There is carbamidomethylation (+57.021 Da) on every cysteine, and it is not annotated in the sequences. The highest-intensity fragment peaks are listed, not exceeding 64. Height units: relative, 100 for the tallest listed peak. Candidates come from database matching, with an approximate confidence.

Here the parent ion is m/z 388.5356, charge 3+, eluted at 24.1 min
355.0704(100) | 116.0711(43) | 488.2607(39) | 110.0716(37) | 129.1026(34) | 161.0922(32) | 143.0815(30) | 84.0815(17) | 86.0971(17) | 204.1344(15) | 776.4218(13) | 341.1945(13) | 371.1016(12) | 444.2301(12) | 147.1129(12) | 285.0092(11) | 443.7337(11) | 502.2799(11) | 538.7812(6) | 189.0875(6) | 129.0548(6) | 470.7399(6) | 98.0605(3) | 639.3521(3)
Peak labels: 147.1129 = y1 +K | 204.1344 = y2 +G | 341.1945 = y3 +H | 639.3521 = y6 +NAL | 776.4218 = y7 +H | 488.2607 = y9++ +AQ | 538.7812 = y10++ +T | 189.0875 = b2 +ST | 129.1026 = y1-H2O | 444.2301 = y8-NH3++ | 161.0922 = a2 | 84.0815 = imm(K-NH3) | 86.0971 = imm(L/I) | 110.0716 = imm(H)
Ranked matches:
1. STAQHNALHGK, 99%
Formula: C48H78N18O16
Error: +0.6 ppm
Bonds covered: 7 of 10
Organism: Pseudomonas putida

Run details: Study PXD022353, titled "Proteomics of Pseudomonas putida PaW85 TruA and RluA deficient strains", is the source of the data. The sample derives from Pseudomonas putida KT2440. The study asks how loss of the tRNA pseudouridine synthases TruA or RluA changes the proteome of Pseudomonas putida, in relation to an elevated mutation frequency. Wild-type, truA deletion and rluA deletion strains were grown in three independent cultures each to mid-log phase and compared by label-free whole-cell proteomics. Protease: trypsin. Data acquired on LTQ Orbitrap XL.